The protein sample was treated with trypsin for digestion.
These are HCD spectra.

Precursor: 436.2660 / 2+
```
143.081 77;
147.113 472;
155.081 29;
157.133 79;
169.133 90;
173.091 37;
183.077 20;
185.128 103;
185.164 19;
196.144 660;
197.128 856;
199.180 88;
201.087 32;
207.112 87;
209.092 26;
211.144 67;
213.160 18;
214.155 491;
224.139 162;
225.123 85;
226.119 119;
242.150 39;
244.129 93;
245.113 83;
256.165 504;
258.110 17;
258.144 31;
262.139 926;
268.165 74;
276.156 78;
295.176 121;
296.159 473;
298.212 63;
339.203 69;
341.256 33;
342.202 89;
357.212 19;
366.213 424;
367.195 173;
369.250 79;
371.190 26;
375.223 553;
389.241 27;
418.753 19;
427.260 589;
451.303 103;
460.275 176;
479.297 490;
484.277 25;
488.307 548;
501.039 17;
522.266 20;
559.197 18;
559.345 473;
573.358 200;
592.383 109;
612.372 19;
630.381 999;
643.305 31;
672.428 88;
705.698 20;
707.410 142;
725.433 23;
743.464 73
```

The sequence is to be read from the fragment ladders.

Since the precursor at m/z 436.2660 has charge 2+, its neutral mass is 870.517 Da.

For the y series, read from the C-terminus and start from water plus a proton (19.018):
y1 147.113: +128.095 = K
y2 262.139: +115.026 = D
y3 375.223: +113.084 = L/I
y4 488.307: +113.084 = L/I
y5 559.345: +71.038 = A
y6 630.381: +71.036 = A
y7 743.464: +113.083 = L/I
From the last y ion up to MH+: 128.06 = Q

The peptide QIAALIDK is the match, with a theoretical mass of 870.517 Da. The mass differences alone cannot distinguish L from I.

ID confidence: 99%
Peak identities: 143.081: int AA, 147.113: y1, 157.133: int IA-CO, 185.128: int IA, 214.155: a2, 224.139: b2-H2O, 225.123: b2-NH3, 242.150: b2, 244.129: y2-H2O, 245.113: y2-NH3, 256.165: int IAA, 262.139: y2, 295.176: b3-H2O, 296.159: b3-NH3, 298.212: int ALI, 342.202: int LID, 357.212: y3-H2O, 366.213: b4-H2O, 367.195: b4-NH3, 369.250: int IAAL, 375.223: y3, 427.260: precursor-H2O^2+, 479.297: b5-H2O, 488.307: y4, 559.345: y5, 592.383: b6-H2O, 612.372: y6-H2O, 630.381: y6, 707.410: b7-H2O, 743.464: y7